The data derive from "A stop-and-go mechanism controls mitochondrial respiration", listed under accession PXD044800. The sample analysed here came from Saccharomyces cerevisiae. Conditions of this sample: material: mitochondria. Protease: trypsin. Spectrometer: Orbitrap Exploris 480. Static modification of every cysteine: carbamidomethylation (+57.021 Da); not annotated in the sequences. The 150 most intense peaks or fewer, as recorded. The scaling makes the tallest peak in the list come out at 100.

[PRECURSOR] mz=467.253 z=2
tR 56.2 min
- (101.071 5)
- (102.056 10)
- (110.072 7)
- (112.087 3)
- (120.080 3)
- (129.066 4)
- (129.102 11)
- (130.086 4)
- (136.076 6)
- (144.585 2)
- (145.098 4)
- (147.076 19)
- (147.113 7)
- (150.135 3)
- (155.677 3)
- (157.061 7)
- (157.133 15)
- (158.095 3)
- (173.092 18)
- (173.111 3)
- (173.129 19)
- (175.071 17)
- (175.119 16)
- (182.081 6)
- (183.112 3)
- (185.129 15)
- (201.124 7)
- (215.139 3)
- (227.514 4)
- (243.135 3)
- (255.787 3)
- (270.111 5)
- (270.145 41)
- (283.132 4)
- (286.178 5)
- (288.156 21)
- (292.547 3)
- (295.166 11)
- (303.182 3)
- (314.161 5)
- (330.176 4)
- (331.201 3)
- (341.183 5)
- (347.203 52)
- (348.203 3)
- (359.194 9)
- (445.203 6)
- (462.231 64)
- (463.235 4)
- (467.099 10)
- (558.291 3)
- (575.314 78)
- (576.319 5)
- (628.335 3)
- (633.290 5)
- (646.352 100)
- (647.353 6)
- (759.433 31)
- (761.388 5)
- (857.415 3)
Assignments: 175.119 y1 | 347.203 y3 | 462.231 y4 | 575.314 y5 | 646.352 y6 | 759.433 y7 | 175.071 b2 | 288.156 b3 | 359.194 b4 | 158.095 y1-NH3 | 330.176 y3-NH3 | 445.203 y4-NH3 | 558.291 y5-NH3 | 628.335 y6-H2O | 157.061 b2-H2O | 270.145 b3-H2O | 341.183 b4-H2O | 147.076 a2 | 145.098 TA-CO internal | 157.133 LA-CO internal | 173.092 TA internal | 173.129 SL-CO internal | 183.112 SL-H2O internal | 185.129 LA internal | 201.124 SL internal | 112.087 immonium R-NH3 | 348.203 y3 iso1 | 463.235 y4 iso1 | 576.319 y5 iso1 | 647.353 y6 iso1
Peptide: SSLALDTAR
Probability correct: 99%
Modifications: none
Elemental formula: C38H68N12O15
Calculated monoisotopic mass: 932.4927 Da
Share of listed intensity explained: 79%
Bond coverage: 6 of 8
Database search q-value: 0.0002
From protein: Probable 2-methylcitrate dehydratase (PDH1, Q12428)
Position in protein: 55-63
Order taken from the database: T7-A8